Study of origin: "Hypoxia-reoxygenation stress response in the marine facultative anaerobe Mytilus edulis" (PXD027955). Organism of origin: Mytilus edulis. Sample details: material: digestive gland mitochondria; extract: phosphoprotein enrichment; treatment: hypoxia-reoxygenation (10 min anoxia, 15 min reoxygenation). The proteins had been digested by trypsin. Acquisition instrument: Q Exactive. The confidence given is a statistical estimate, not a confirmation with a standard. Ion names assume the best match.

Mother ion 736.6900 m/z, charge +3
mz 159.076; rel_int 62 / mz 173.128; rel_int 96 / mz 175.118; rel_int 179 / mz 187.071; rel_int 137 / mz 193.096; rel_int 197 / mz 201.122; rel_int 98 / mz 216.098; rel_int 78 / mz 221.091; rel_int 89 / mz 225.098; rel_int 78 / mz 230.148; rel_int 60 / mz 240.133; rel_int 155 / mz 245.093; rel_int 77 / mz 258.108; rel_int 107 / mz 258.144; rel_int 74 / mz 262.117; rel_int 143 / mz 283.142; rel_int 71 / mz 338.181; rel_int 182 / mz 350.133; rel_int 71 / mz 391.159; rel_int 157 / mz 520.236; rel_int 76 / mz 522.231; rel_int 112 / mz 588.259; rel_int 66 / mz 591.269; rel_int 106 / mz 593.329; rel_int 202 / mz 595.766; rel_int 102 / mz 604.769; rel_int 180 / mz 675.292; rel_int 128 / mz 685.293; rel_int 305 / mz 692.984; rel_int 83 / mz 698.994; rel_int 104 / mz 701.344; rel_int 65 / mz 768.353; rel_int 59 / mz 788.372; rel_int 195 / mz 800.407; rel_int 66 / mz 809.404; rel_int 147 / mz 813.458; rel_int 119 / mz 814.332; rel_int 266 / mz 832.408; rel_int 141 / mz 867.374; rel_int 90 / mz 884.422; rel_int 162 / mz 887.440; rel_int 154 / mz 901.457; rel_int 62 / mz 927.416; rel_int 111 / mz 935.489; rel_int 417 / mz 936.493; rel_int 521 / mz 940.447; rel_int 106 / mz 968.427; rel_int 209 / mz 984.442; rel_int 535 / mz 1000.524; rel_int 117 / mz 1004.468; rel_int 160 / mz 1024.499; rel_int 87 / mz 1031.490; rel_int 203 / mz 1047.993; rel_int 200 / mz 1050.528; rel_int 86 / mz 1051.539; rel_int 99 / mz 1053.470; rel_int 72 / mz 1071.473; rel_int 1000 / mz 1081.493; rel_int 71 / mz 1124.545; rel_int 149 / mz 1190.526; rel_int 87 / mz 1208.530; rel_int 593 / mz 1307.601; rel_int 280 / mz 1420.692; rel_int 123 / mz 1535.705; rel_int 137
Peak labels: 159.08 int AS; 173.13 a2; 175.12 y1; 201.12 b2; 216.10 int SGA; 225.10 int HS; 230.15 a3; 240.13 b3-H2O; 258.14 b3; 522.23 y4; 595.77 y10-H2O 2+; 604.77 y10 2+; 685.29 y5; 698.99 y19 3+; 768.35 y13 2+; 788.37 b8; 814.33 y6; 832.41 y14 2+; 884.42 b9-NH3; 887.44 b17 2+; 901.46 b9; 927.42 y7; 940.45 y16 2+; 984.44 y8; 1000.52 b10; 1004.47 y18 2+; 1047.99 y19 2+; 1053.47 y9-H2O; 1071.47 y9; 1190.53 y10-H2O; 1208.53 y10; 1307.60 y11; 1420.69 y12; 1535.71 y13
First choice: ISGASEKDIVHSGLEYSMER
Chance of being right: 99%
Modified residues: none; Theoretical neutral mass: 2207.0528 Da; Error: -2.1 ppm; Bonds covered: 17 of 19; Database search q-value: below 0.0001; Protein's organism: Mytilus edulis; Order not shown by the fragments: S5-E6, M18-E19